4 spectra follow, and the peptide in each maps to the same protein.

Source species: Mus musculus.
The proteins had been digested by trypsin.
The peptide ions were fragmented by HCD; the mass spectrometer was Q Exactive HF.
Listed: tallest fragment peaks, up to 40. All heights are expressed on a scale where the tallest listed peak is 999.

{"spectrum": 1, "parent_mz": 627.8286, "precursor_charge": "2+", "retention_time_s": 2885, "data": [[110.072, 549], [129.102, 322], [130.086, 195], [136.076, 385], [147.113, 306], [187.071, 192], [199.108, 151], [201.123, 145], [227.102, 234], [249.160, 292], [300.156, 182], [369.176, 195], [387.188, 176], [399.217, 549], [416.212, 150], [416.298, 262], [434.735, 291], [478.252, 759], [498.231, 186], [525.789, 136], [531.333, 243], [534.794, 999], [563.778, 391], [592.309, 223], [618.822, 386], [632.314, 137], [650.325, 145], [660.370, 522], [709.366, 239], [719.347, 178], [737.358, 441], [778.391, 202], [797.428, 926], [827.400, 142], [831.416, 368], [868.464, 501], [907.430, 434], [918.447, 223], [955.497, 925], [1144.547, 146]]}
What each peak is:
147.11  y1 +K
416.30  y3 +RL
660.37  y5 +ED
797.43  y6 +H
399.22  y6^2
868.46  y7 +A
434.74  y7^2
955.50  y8 +S
478.25  y8^2
534.79  y9^2 +I
592.31  y10^2 +D
187.07  b2 +AD
300.16  b3 +I
387.19  b4 +S
498.23  b9^2
129.10  y1-18
130.09  y1-17
525.79  y9-18^2
369.18  b4-18
618.82  prec-18^2
201.12  internal IS
110.07  imm. H
Call: ADISAHEDRLK
Assignment confidence: high

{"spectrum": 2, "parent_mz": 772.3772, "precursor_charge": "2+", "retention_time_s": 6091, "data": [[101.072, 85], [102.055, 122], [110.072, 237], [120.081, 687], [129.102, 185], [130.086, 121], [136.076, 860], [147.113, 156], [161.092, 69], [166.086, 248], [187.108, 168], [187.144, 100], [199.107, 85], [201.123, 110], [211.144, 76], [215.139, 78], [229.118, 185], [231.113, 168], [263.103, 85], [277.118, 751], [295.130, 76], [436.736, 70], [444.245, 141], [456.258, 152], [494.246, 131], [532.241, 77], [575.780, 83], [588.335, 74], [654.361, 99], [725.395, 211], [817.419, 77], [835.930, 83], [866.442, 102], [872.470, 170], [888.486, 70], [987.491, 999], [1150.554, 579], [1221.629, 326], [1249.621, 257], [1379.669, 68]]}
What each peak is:
166.09  y1 +F
295.13  y2 +E
456.26  b4
654.36  b6 +PT
725.40  b7 +A
872.47  b8 +F
436.74  b8^2
987.49  b9 +D
494.25  b9^2
1150.55  b10 +Y
575.78  b10^2
1249.62  b11 +V
277.12  y2-18
1221.63  a11
199.11  internal PT
201.12  internal VE-28
211.14  internal LP
229.12  internal VE
263.10  internal FD
532.24  internal PTAFD
102.06  imm. E
120.08  imm. F
136.08  imm. Y
Call: GRELPTAFDYVEF
Assignment confidence: high

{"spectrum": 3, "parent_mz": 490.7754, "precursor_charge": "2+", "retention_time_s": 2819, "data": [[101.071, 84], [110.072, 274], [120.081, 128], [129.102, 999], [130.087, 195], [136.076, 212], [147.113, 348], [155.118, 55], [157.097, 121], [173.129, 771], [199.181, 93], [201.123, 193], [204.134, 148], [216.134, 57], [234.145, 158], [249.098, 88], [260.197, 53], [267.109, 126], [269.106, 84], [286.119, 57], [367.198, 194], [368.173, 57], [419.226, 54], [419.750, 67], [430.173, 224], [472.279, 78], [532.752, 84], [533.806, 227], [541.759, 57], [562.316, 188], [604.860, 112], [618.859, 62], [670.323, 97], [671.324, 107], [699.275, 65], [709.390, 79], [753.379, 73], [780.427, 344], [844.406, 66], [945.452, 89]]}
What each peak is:
147.11  y1 +K
260.20  y2 +I
709.39  y6
780.43  y7 +A
201.12  b2 +TV
129.10  y1-18
130.09  y1-17
173.13  a2
419.23  internal VATF
120.08  imm. F
Call: TVATFNSIK
Assignment confidence: high

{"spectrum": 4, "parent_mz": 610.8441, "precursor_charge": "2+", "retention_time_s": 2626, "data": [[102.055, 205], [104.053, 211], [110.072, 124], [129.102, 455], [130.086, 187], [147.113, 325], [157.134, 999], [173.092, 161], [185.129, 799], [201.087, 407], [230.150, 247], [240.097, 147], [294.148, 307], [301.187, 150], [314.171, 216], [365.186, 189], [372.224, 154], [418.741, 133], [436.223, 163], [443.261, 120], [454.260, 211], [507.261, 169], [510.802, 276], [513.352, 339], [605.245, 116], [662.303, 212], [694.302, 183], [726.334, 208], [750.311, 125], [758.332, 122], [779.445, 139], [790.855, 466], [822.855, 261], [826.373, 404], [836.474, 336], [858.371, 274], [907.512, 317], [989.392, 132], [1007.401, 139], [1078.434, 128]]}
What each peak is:
147.11  y1 +K
513.35  y4 +PRI
836.47  y7 +GHE
418.74  y7^2
907.51  y8 +A
454.26  y8^2
510.80  y9^2 +I
201.09  b2 +AE
314.17  b3 +I
129.10  y1-18
130.09  y1-17
173.09  a2
102.06  imm. E
110.07  imm. H
Call: AEIAGHEPRIK
Assignment confidence: high

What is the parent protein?
Spectrin alpha chain, non-erythrocytic 1 (Sptan1, P16546).